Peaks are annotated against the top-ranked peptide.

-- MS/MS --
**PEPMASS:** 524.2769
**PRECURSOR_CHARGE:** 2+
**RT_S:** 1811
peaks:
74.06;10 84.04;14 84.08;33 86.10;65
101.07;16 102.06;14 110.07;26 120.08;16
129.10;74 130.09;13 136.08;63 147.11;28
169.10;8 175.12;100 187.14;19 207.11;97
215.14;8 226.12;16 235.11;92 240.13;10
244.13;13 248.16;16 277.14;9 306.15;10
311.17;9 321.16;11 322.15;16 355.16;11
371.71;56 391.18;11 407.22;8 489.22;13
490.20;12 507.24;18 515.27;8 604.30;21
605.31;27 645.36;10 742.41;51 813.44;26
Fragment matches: y1 +K 147.11, y5 645.36, y6 +P 742.41, y6^2+ 371.71, y7 +A 813.44, y7^2+ 407.22, b2 +AY 235.11, b3 +A 306.15, y1-H2O 129.10, y1-NH3 130.09, a2 207.11, prec-H2O^2+ 515.27, internal AP 169.10, internal PEQ 355.16, E-H2O immonium 84.04, K-NH3 immonium 84.08, L/I immonium 86.10, Q immonium 101.07, E immonium 102.06, Y immonium 136.08
Potential peptides:
#1 AYAPEQLQK, probability 0.99
Modified residues: none | Chemical formula: C47H74N12O15 | Theoretical neutral mass: 1046.5397 Da | Matched intensity: 65% | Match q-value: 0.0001 | Neutral mass: 1046.539 Da | Order taken from the database: A1-Y2, E5-Q8

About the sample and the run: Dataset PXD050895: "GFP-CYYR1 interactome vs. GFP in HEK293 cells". The sample material stems from Homo sapiens. The sample: strain: HEK293; material: cell lysate; extract: GFP-Trap affinity pull-down. Digest: trypsin. Note that the data were acquired on Q Exactive HF-X with HCD fragmentation.